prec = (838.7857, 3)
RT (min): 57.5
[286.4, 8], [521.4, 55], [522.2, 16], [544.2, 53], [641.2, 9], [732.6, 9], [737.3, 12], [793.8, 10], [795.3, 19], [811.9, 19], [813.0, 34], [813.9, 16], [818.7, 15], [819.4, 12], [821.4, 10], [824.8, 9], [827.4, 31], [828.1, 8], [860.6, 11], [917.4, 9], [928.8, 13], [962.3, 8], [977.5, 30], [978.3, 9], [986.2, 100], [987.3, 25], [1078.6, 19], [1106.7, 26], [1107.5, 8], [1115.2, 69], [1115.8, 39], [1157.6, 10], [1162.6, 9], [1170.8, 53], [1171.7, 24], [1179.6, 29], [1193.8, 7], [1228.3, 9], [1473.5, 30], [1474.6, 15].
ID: REPWLLPSQHNDIIRDALGQR, 99%
PTMs: none
Chemical formula: C110H176N36O32
Theoretical neutral mass: 2513.3251 Da
Error: +4.0 ppm
Backbone bonds with an ion: 11 of 20
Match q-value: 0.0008
Protein match: Neutral alpha-glucosidase AB (GANAB, Q14697)
Taxon: Homo sapiens
Observed mass: 2513.335 Da
Order not shown by the fragments: P3-L5, S8-D12, I14-R15, A17-G19
Peak annotations: 521.4 (y9^2+), 544.2 (y5), 641.2 (y6-H2O), 737.3 (b12^2+), 793.8 (b13^2+), 795.3 (b6), 811.9 (y14^2+), 860.6 (y15^2+), 917.4 (y16^2+), 928.8 (b15^2+), 962.3 (b8-NH3), 986.2 (b16^2+), 1106.7 (b19^2+), 1115.2 (y19^2+), 1170.8 (b20^2+), 1179.6 (y20^2+), 1473.5 (b12), 1474.6 (b12 13C)

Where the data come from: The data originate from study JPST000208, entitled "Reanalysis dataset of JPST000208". The biological material was derived from Homo sapiens. Digestion was done with trypsin. The mass spectrometer was LTQ Orbitrap Velos. Fragment masses are of low resolution, good to about 0.5 m/z.